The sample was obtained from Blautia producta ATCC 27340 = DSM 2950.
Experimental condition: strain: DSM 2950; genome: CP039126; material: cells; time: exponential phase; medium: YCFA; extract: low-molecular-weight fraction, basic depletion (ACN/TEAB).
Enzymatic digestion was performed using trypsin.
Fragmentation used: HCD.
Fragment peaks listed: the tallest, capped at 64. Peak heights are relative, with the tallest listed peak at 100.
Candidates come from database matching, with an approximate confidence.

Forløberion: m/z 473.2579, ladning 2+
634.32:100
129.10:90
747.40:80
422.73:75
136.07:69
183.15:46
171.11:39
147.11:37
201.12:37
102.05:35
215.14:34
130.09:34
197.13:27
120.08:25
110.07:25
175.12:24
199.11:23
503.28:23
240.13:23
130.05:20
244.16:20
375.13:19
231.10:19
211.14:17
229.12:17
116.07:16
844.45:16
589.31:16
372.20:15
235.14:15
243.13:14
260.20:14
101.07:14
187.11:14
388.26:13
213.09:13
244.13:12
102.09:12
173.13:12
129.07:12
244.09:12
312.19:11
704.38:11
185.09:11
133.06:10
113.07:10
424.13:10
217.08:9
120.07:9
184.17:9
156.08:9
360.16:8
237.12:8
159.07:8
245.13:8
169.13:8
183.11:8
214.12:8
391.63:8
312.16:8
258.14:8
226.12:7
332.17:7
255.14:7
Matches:
- TPIMDQLK - 99%
Calculated mass: 944.5001 Da
Matched intensity: 43%
Cleavages seen: 7 of 7
Protein match: 2,3-bisphosphoglycerate-independent phosphoglycerate mutase (gpmI, A0ABX6JFP1)
Position in protein: 30-37
Taxon: Blautia producta
Assignments:
634.32:100 "y5"
129.10:90 "y1-H2O"
747.40:80 "y6"
422.73:75 "y7++"
136.07:69 "unassigned"
183.15:46 "unassigned"
171.11:39 "a2"
147.11:37 "y1"
201.12:37 "unassigned"
102.05:35 "unassigned"
215.14:34 "unassigned"
130.09:34 "y1-NH3"
197.13:27 "unassigned"
120.08:25 "unassigned"
110.07:25 "unassigned"
175.12:24 "unassigned"
199.11:23 "b2"
503.28:23 "y4"
240.13:23 "unassigned"
130.05:20 "unassigned"
244.16:20 "unassigned"
375.13:19 "int(MDQ)"
231.10:19 "unassigned"
211.14:17 "unassigned"
229.12:17 "unassigned"
116.07:16 "unassigned"
844.45:16 "y7"
589.31:16 "unassigned"
372.20:15 "unassigned"
235.14:15 "unassigned"
243.13:14 "unassigned"
260.20:14 "y2"
101.07:14 "imm. Q"
187.11:14 "unassigned"
388.26:13 "y3"
213.09:13 "unassigned"
244.13:12 "unassigned"
102.09:12 "unassigned"
173.13:12 "unassigned"
129.07:12 "unassigned"
244.09:12 "unassigned"
312.19:11 "b3"
704.38:11 "unassigned"
185.09:11 "unassigned"
133.06:10 "unassigned"
113.07:10 "unassigned"
424.13:10 "unassigned"
217.08:9 "unassigned"
120.07:9 "unassigned"
184.17:9 "unassigned"
156.08:9 "unassigned"
360.16:8 "int(IMD)"
237.12:8 "unassigned"
159.07:8 "unassigned"
245.13:8 "unassigned"
169.13:8 "unassigned"
183.11:8 "unassigned"
214.12:8 "unassigned"
391.63:8 "unassigned"
312.16:8 "unassigned"
258.14:8 "unassigned"
226.12:7 "unassigned"
332.17:7 "unassigned"
255.14:7 "unassigned"